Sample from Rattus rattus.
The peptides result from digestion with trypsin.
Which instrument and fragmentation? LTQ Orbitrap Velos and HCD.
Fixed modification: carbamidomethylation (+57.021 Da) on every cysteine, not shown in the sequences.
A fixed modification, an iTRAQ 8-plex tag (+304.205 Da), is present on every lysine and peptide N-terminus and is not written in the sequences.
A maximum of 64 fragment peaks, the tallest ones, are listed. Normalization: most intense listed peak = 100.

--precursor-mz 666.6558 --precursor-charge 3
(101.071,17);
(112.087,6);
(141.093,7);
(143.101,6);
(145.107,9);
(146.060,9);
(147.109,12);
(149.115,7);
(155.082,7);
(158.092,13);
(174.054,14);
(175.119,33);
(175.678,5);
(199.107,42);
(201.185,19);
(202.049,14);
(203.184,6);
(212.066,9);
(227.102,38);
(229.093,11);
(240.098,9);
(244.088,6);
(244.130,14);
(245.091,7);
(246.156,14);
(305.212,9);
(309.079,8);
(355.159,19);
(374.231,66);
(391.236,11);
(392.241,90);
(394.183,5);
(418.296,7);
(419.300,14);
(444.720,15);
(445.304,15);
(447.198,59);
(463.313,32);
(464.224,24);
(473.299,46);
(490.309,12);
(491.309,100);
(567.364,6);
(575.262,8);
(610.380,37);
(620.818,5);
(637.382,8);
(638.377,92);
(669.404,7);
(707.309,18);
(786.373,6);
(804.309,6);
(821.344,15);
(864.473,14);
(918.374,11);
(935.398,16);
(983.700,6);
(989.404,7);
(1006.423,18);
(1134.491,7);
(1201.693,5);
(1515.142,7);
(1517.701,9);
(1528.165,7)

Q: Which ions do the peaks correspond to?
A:
* 175.119 = y1
* 246.156 = y2
* 464.224 = y3
* 707.309 = y5
* 821.344 = y6
* 935.398 = y7
* 1006.423 = y8
* 1134.491 = y9
* 392.241 = b1
* 491.309 = b2
* 638.377 = b3
* 864.473 = b5
* 158.092 = y1-NH3
* 447.198 = y3-NH3
* 575.262 = y4-H2O
* 804.309 = y6-NH3
* 918.374 = y7-NH3
* 989.404 = y8-NH3
* 473.299 = b2-H2O
* 1517.701 = b11-NH3
* 463.313 = a2
* 610.380 = a3
* 199.107 = internal-PE-CO
* 227.102 = internal-PE
* 229.093 = internal-NN
* 244.088 = internal-NE
* 355.159 = internal-PEQ
* 101.071 = imm(Q)
* 112.087 = imm(R-NH3)
* 305.212 = intact tag

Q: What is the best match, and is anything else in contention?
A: SVFPEQANNNEW(diox)AR - 0.90

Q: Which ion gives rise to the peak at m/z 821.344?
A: You are looking at y6 at m/z 821.344, which corresponds to the last 6 residues (NNEWAR), charge 1+.

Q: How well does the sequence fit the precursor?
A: The error is -4.5 ppm relative to the theoretical m/z of 666.6588.

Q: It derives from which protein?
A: 26S proteasome non-ATPase regulatory subunit 3 (Psmd3, A6HIT6, Rattus norvegicus), residues 270 to 283.

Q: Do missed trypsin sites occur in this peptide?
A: No.